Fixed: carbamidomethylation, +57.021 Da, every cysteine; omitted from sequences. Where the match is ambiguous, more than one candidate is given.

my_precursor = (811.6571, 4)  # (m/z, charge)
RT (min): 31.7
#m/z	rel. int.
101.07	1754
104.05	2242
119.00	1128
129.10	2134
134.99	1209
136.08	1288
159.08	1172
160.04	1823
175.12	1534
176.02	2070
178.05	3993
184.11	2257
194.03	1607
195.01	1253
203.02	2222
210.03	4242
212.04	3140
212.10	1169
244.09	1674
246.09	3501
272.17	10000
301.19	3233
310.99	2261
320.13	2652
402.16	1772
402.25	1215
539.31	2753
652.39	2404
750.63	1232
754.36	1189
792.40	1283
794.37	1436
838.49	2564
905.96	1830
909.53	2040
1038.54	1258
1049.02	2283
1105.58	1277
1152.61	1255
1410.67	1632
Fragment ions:
  104.05 M immonium
  175.12 y(1)
  246.09 b(2)
  402.16 NEAS internal
  402.25 y(3)
  539.31 y(4)
  652.39 y(5)
  794.37 b(14)-NH3^2
  838.49 y(7)
  909.53 y(8)
  1152.61 y(10)
Best match: MNPPKFSKVEDMAELTCLNEASVLHNLR
Conf.: probable
Runners-up: -
Modifications: only the fixed ones
Mass error: +3.3 ppm
Intensity explained: 26%
Backbone bonds with an ion: 8 of 27
From protein: Myosin-11 (Myh11, O08638)
Protein positions: 79-106
Protein's organism: Mus musculus
Measured neutral mass: 3242.599 Da

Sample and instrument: The origin of the sample is Mus musculus. enzyme=trypsin. Note that the data were acquired on Q Exactive HF with HCD fragmentation.